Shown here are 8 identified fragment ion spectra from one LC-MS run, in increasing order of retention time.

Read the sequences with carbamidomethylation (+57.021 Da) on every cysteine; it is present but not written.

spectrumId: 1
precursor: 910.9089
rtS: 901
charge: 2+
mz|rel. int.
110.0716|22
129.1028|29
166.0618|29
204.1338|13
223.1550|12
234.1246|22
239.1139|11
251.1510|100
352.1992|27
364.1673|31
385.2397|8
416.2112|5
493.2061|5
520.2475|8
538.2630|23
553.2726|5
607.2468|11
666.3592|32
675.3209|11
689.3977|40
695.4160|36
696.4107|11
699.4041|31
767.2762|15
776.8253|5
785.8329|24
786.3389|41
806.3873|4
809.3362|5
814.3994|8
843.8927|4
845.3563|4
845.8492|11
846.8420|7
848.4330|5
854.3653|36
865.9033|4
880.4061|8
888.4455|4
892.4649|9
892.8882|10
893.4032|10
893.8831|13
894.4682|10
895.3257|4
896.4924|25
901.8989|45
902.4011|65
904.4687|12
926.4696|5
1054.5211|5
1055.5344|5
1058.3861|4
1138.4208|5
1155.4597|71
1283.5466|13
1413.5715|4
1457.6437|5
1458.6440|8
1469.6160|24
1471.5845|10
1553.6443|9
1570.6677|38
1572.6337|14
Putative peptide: IHTGEKPYQCNECGK (85%) / LHTGEKPYQCNECGK (15%)
Leucine and isoleucine cannot be told apart here.
Fragment annotation, assuming the first: 110.0716 is imm(H), 129.1028 is y1-H2O, 204.1338 is y2, 223.1550 is a2, 239.1139 is internal HT, 251.1510 is b2, 352.1992 is b3, 364.1673 is y3, 416.2112 is internal TGEK, 493.2061 is y4, 520.2475 is b5-H2O, 538.2630 is b5, 607.2468 is y5, 666.3592 is b6, 767.2762 is y6, 776.8253 is y13-H2O(2+), 785.8329 is y13(2+), 786.3389 is y13(2+) 13C, 809.3362 is b13(2+), 845.3563 is y14-H2O(2+), 845.8492 is y14-NH3(2+), 854.3653 is y14(2+), 895.3257 is y7, 901.8989 is precursor-H2O(2+), 902.4011 is precursor-NH3(2+), 926.4696 is b8, 1054.5211 is b9, 1058.3861 is y8, 1138.4208 is y9-NH3, 1155.4597 is y9, 1283.5466 is y10, 1457.6437 is b12, 1458.6440 is b12 13C, 1469.6160 is y12, 1553.6443 is y13-NH3, 1570.6677 is y13

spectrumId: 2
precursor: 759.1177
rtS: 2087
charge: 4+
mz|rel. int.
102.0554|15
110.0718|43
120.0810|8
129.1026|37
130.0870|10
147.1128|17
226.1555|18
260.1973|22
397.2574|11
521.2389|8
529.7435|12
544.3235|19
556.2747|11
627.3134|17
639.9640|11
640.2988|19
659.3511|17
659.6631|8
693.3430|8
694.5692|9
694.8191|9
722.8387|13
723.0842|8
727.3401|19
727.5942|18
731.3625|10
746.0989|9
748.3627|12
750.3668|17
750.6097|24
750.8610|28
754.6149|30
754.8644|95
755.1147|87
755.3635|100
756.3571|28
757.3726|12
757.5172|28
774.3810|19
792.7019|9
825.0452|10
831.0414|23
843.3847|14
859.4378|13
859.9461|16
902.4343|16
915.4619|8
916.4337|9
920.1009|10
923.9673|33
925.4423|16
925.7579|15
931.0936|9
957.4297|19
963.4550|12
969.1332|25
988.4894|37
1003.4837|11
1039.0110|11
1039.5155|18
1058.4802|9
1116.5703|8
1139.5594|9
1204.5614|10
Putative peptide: KPENSAESNTEETKRTDLTQDDFHLK (99%)
Fragment annotation: 102.0554 is imm(E), 110.0718 is imm(H), 120.0810 is imm(F), 129.1026 is y1-H2O, 130.0870 is y1-NH3, 147.1128 is y1, 226.1555 is b2, 260.1973 is y2, 397.2574 is y3, 529.7435 is b10(2+), 544.3235 is y4, 556.2747 is b5, 627.3134 is b6, 639.9640 is b17(3+), 640.2988 is b17(3+) 13C, 659.3511 is y5, 754.6149 is precursor-H2O(4+), 754.8644 is precursor-NH3(4+), 755.1147 is precursor-NH3(4+) 13C, 755.3635 is precursor-NH3(4+) 13C2, 756.3571 is b7, 774.3810 is y6, 843.3847 is b8, 859.4378 is y14(2+), 859.9461 is y14(2+) 13C, 902.4343 is y7, 915.4619 is y15-NH3(2+), 923.9673 is y15(2+), 957.4297 is b9, 969.1332 is y25(3+), 988.4894 is y16(2+), 1003.4837 is y8, 1039.0110 is y17(2+), 1039.5155 is y17(2+) 13C, 1058.4802 is b10, 1116.5703 is y9, 1139.5594 is y19(2+)

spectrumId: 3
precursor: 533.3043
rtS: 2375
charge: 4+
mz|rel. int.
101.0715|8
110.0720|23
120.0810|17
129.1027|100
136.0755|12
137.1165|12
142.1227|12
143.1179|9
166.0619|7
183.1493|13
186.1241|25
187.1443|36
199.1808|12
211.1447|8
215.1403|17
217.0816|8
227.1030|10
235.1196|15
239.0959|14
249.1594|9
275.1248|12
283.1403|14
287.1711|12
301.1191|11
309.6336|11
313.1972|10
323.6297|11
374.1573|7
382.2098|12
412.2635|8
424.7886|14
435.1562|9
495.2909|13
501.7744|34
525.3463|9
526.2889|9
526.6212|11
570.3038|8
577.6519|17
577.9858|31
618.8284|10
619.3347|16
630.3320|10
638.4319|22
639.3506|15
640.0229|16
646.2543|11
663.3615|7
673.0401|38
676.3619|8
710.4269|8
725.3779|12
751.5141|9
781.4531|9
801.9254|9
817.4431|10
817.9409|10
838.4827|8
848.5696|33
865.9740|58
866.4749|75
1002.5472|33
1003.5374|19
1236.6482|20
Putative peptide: LTGKPGQVLPHPELCTVRK (99%)
Fragment annotation: 101.0715 is imm(Q), 110.0720 is imm(H), 129.1027 is y1-H2O, 187.1443 is a2, 215.1403 is b2, 249.1594 is b5(2+), 283.1403 is internal PGQ, 287.1711 is internal TGK, 382.2098 is internal PGQV, 495.2909 is internal PGQVL, 501.7744 is y8(2+), 526.2889 is y13(3+), 526.6212 is y13(3+) 13C, 570.3038 is y9(2+), 577.6519 is y15(3+), 577.9858 is y15(3+) 13C, 618.8284 is y10(2+), 639.3506 is y17(3+), 663.3615 is y5, 673.0401 is y18(3+), 781.4531 is b8, 817.4431 is y14(2+), 817.9409 is y14(2+) 13C, 865.9740 is y15(2+), 866.4749 is y15(2+) 13C, 1002.5472 is y8, 1236.6482 is y10

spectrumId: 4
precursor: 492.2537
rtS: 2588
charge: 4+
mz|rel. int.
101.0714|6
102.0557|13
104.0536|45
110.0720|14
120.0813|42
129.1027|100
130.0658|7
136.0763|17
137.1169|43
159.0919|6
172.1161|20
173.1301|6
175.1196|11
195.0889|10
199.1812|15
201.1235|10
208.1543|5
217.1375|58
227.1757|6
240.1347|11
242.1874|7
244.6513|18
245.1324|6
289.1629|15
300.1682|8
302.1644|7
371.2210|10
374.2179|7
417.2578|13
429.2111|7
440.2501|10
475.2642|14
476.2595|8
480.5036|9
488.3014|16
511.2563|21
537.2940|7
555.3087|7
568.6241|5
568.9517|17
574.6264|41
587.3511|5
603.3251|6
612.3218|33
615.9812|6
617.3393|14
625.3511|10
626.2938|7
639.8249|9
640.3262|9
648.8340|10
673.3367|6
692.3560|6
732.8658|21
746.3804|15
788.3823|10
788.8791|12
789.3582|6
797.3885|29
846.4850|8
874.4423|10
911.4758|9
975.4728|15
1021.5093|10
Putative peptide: MLKEWEKFQEEAKNR (99%)
Fragment annotation: 101.0714 is imm(Q), 102.0557 is imm(E), 104.0536 is imm(M), 120.0813 is imm(F), 159.0919 is imm(W), 175.1196 is y1, 217.1375 is a2, 242.1874 is internal LK, 244.6513 is y4(2+), 245.1324 is b2, 289.1629 is y2, 300.1682 is y5-H2O(2+), 417.2578 is y3, 429.2111 is y7-NH3(2+), 511.2563 is y8(2+), 574.6264 is y13(3+), 612.3218 is y14(3+), 617.3393 is y5, 639.8249 is y10(2+), 640.3262 is y10(2+) 13C, 732.8658 is y11(2+), 746.3804 is y6, 788.3823 is y12-H2O(2+), 788.8791 is y12-NH3(2+), 797.3885 is y12(2+), 874.4423 is y7, 1021.5093 is y8

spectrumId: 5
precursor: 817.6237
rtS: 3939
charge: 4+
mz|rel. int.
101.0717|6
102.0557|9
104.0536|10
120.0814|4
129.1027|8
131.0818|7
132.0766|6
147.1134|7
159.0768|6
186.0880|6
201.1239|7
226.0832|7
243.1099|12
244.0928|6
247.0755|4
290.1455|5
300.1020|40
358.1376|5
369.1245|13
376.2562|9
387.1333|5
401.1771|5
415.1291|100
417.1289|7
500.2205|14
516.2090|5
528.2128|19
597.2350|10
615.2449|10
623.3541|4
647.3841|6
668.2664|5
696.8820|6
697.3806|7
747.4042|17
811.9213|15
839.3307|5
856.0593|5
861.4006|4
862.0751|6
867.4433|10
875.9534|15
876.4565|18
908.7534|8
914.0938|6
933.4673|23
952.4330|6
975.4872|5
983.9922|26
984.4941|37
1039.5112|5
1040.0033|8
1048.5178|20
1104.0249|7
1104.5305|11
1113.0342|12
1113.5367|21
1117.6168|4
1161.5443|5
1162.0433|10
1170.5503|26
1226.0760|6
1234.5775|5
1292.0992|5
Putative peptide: [Gln->pyro-Glu]-QGMDLSANQDEETDQETFQLEIDRDTKK (99%)
Fragment annotation: 101.0717 is imm(Q), 102.0557 is imm(E), 104.0536 is imm(M), 120.0814 is imm(F), 129.1027 is y1-H2O, 131.0818 is internal SA-CO, 147.1134 is y1, 159.0768 is internal SA, 186.0880 is internal AN, 201.1239 is internal LS, 243.1099 is internal NQ, 244.0928 is internal QD, 247.0755 is internal MD, 300.1020 is b3, 358.1376 is internal NQD, 376.2562 is y3, 387.1333 is a4, 401.1771 is internal SANQ, 415.1291 is b4, 500.2205 is a5, 528.2128 is b5, 597.2350 is b6-H2O, 615.2449 is b6, 647.3841 is y5, 668.2664 is b7-H2O, 696.8820 is y11(2+), 697.3806 is y11(2+) 13C, 747.4042 is y12(2+), 811.9213 is y13(2+), 861.4006 is y21(3+), 867.4433 is y14-NH3(2+), 875.9534 is y14(2+), 876.4565 is y14(2+) 13C, 914.0938 is y23(3+), 933.4673 is y15(2+), 975.4872 is y16-NH3(2+), 983.9922 is y16(2+), 984.4941 is y16(2+) 13C, 1039.5112 is y17-H2O(2+), 1040.0033 is y17-NH3(2+), 1048.5178 is y17(2+), 1104.0249 is y18-H2O(2+), 1104.5305 is y18-NH3(2+), 1113.0342 is y18(2+), 1113.5367 is y18(2+) 13C, 1117.6168 is y9, 1161.5443 is y19-H2O(2+), 1162.0433 is y19-NH3(2+), 1170.5503 is y19(2+), 1234.5775 is y20(2+)

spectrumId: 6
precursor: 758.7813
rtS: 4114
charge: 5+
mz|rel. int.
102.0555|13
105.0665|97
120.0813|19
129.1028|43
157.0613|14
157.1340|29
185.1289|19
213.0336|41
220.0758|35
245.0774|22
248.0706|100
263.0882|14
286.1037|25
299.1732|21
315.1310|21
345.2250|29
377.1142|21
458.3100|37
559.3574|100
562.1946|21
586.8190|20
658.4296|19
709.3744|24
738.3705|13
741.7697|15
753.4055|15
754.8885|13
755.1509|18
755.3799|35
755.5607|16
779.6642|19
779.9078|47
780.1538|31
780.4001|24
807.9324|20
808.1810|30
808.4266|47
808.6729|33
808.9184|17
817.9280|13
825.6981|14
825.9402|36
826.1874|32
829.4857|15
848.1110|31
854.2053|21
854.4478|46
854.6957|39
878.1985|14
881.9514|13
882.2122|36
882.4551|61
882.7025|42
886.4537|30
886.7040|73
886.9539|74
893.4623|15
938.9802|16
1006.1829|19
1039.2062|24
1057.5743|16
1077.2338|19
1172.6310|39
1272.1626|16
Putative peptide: SCENAIVCWKPGKMEDDIDKIKPSESNVTILGR (90%)
Fragment annotation: 102.0555 is imm(E), 220.0758 is a2, 248.0706 is b2, 299.1732 is internal NAI, 315.1310 is internal ENA, 345.2250 is y3, 377.1142 is b3, 458.3100 is y4, 559.3574 is y5, 562.1946 is b5, 586.8190 is y11(2+), 658.4296 is y6, 755.3799 is precursor-NH3(5+), 848.1110 is y23(3+), 1006.1829 is y26(3+), 1039.2062 is y27(3+), 1057.5743 is y10-H2O, 1172.6310 is y11

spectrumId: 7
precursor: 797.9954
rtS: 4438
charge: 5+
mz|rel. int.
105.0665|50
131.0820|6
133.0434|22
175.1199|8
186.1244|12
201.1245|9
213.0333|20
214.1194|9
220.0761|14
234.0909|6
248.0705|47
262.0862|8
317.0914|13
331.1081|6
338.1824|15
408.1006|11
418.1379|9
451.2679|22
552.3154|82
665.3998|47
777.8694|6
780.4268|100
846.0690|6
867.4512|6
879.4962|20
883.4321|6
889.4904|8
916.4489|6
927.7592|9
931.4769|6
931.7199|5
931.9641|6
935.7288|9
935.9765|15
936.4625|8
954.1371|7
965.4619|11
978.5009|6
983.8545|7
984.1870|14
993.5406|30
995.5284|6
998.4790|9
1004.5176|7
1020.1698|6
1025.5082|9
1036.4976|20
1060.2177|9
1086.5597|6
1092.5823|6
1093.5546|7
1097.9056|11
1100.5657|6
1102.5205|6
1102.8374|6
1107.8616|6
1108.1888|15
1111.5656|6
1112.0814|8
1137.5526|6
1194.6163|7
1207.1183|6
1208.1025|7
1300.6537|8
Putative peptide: SCCTSVNEVICHGIPDRRPLQEGDIVNVDITLYR (90%)
Fragment annotation: 133.0434 is imm(C(cam)), 175.1199 is y1, 186.1244 is internal VN-CO, 214.1194 is internal VN, 220.0761 is a2, 234.0909 is internal CT-CO, 248.0705 is b2, 262.0862 is internal CT, 338.1824 is y2, 408.1006 is b3, 451.2679 is y3, 552.3154 is y4, 665.3998 is y5, 780.4268 is y6, 879.4962 is y7, 927.7592 is b24(3+), 965.4619 is b25(3+), 983.8545 is y25(3+), 984.1870 is y25(3+) 13C, 993.5406 is y8, 998.4790 is b26(3+), 1036.4976 is b27(3+), 1097.9056 is y28(3+), 1107.8616 is b29(3+), 1108.1888 is b29(3+) 13C

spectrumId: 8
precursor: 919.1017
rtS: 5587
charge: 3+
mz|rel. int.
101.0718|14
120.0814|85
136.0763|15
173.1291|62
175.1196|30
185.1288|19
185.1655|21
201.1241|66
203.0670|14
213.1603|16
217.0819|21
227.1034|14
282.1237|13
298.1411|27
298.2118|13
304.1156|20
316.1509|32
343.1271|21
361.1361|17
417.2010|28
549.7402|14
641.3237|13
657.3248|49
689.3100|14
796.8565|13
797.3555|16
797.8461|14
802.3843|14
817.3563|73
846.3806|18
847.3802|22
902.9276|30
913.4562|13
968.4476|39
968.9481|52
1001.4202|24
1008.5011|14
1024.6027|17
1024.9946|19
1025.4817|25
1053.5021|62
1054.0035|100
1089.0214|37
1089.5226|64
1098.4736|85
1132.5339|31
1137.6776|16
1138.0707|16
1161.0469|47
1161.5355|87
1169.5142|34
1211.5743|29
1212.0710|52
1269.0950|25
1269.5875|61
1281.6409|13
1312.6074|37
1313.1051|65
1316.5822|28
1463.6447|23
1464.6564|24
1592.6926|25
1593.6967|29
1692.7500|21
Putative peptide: ISDTGSAGLM[Oxidation]LVEFFAPWCGHCKR (90%)
Fragment annotation: 120.0814 is imm(F), 173.1291 is a2, 175.1196 is y1, 185.1655 is internal LV-CO, 201.1241 is b2, 203.0670 is internal SD, 213.1603 is internal LV, 217.0819 is internal DT, 298.1411 is b3-H2O, 304.1156 is internal SDT, 316.1509 is b3, 361.1361 is internal SDTG, 417.2010 is b4, 657.3248 is y5, 689.3100 is b8, 797.8461 is y12(2+), 802.3843 is b9, 817.3563 is y6, 847.3802 is y13(2+), 968.4476 is y15-H2O(2+), 968.9481 is y15-NH3(2+), 1024.9946 is y16-H2O(2+), 1025.4817 is y16-NH3(2+), 1053.5021 is y17-H2O(2+), 1054.0035 is y17-NH3(2+), 1089.0214 is y18-H2O(2+), 1089.5226 is y18-NH3(2+), 1132.5339 is y19-H2O(2+), 1161.0469 is y20-H2O(2+), 1161.5355 is y20-NH3(2+), 1211.5743 is y21-H2O(2+), 1212.0710 is y21-NH3(2+), 1269.0950 is y22-H2O(2+), 1269.5875 is y22-NH3(2+), 1312.6074 is y23-H2O(2+), 1313.1051 is y23-NH3(2+)

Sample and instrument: The sample material stems from Homo sapiens. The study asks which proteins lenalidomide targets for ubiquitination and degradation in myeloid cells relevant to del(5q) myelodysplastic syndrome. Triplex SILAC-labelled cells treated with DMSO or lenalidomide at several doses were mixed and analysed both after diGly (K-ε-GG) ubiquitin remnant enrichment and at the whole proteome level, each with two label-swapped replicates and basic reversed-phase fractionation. The protease here was trypsin. The experiment used HCD for fragmentation.